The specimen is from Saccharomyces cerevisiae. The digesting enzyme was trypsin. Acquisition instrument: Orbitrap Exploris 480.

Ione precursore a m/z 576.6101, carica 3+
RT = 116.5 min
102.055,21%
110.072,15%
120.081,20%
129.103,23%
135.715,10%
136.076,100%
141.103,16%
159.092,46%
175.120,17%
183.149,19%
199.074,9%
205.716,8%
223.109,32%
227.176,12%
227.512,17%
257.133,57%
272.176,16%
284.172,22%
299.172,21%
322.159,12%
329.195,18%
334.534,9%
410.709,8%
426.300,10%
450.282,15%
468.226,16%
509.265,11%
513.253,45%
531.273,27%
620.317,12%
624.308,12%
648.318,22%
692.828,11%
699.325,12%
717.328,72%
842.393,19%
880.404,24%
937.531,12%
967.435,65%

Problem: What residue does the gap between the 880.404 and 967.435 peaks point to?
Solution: Gap 87.031: serine (S), residue mass 87.032.

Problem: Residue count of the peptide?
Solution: Peptide length = 14 residues.

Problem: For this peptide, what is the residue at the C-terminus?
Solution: Arginine, i.e. R.

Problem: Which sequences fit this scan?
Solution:
* QAVWYISYGEW(ox)GPR: fairly confident, 90%

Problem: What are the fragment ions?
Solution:
E immonium	102.06
Y immonium	136.08
W immonium	159.09
y1	175.12
y2	272.18
b3	299.17
y3	329.20
b4-NH3	468.23
y4	531.27
b5	648.32
y6-H2O	699.33
y6	717.33
y7	880.40
y8	967.44

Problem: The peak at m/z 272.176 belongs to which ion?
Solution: The peak at m/z 272.176 is the ion y2, which here means the last 2 residues (PR), charge 1+.

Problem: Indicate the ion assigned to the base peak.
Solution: You are looking at Y immonium at m/z 136.076, which corresponds to the immonium ion of tyrosine.

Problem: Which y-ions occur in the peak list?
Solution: y1, y2, y3, y4, y6, y7 and y8.

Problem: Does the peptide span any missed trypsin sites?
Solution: No, none.